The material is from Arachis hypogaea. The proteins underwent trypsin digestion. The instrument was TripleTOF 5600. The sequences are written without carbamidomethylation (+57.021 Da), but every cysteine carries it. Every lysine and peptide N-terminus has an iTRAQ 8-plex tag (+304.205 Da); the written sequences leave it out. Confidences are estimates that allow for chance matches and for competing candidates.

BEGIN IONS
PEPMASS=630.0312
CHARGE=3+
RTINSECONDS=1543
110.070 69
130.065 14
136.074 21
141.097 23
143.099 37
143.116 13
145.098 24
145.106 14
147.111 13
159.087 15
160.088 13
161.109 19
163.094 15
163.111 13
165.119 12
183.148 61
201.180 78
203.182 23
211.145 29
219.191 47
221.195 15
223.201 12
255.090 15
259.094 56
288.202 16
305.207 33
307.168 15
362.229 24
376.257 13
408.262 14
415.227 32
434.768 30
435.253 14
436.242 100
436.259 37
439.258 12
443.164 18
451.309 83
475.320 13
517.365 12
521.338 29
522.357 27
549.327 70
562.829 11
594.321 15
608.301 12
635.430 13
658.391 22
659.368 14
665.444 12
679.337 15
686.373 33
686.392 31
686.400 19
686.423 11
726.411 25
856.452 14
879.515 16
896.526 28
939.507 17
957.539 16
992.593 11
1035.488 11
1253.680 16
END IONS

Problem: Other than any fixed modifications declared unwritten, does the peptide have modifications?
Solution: No reportable modification.

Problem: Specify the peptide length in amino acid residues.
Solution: Residue count: 11.

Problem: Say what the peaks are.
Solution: b2+ = 549.327, H immonium = 110.070, b1+ = 436.259, a2+ = 521.338, b5+ = 896.526, y2+ = 522.357, a3+ = 658.391, b3+ = 686.400, y5+ = 879.515, b8+ = 1253.680, a1+ = 408.262, y3+ = 635.430, int. PIID = 439.258, b7++ = 562.829, y6+ = 992.593

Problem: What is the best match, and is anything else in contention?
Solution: MIHPIIDELAK 99%